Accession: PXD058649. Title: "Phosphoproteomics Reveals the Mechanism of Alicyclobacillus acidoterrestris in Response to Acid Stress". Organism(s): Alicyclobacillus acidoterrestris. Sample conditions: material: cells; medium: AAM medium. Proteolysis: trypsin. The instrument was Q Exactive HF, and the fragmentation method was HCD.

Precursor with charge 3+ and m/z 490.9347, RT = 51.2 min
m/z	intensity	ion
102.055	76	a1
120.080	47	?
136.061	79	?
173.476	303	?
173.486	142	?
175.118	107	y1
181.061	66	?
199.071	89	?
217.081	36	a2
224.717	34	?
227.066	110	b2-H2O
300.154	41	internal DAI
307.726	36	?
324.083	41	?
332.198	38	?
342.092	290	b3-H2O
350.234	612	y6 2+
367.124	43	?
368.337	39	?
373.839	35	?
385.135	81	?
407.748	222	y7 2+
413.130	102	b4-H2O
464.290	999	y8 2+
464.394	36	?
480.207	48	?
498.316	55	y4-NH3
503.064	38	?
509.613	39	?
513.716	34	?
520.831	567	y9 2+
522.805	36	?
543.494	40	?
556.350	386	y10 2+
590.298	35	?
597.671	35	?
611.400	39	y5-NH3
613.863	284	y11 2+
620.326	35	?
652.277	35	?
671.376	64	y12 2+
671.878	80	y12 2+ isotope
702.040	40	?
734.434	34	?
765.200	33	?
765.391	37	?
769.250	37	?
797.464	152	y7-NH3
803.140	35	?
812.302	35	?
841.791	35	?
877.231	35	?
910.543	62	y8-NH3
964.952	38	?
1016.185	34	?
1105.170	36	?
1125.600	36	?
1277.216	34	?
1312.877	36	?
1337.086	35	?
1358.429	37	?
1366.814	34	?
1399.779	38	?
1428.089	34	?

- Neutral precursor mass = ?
  Taking the proton mass 1.00728 off the m/z and then multiplying by 3 gives 1469.782 Da.

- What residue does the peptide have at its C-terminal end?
  Arginine [R].

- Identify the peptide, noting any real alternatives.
  EDDAILDALRLAR - secure, 99%

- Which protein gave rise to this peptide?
  Glu/Leu/Phe/Val dehydrogenase (K1I37_12125, T0BXV8), residues 51 to 63.